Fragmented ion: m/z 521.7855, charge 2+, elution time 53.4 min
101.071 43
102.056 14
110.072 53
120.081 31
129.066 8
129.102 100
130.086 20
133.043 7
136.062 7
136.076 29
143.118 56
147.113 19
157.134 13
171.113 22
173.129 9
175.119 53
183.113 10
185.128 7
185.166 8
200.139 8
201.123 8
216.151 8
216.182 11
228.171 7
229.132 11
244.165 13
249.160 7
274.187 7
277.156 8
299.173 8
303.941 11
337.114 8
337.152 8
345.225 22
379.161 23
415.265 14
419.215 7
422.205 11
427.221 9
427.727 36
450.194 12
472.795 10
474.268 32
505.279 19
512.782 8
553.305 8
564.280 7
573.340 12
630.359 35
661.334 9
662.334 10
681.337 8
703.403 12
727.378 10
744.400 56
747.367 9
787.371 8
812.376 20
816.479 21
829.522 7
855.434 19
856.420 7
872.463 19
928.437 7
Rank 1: GLQNGVEGLR, confident
Molecular formula: C43H75N15O15; Calculated mass: 1041.5567 Da; Matched intensity: 40%; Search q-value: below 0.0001; Protein match: L-2-hydroxyglutarate dehydrogenase, mitochondrial (L2hgdh, Q91YP0); Protein positions: 157-166; Protein's organism: Mus musculus; Measured neutral mass: 1041.556 Da; Order taken from the database: G1-L2, G8-L9
Peaks accounted for:
101.07: imm. Q
102.06: imm. E
143.12: a2
171.11: b2
175.12: y1
299.17: b3
345.23: y3
427.73: y8-H2O(2+)
474.27: y4
512.78: prec-H2O(2+)
573.34: y5
630.36: y6
727.38: y7-NH3
744.40: y7
855.43: y8-NH3
872.46: y8

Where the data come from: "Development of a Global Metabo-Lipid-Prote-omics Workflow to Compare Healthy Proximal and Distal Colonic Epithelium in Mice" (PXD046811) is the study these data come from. The sample material stems from Mus musculus. Recorded for this sample: genotype: wild type; health: healthy. The digestion used trypsin. Instrument: Q Exactive HF-X; fragmentation: HCD.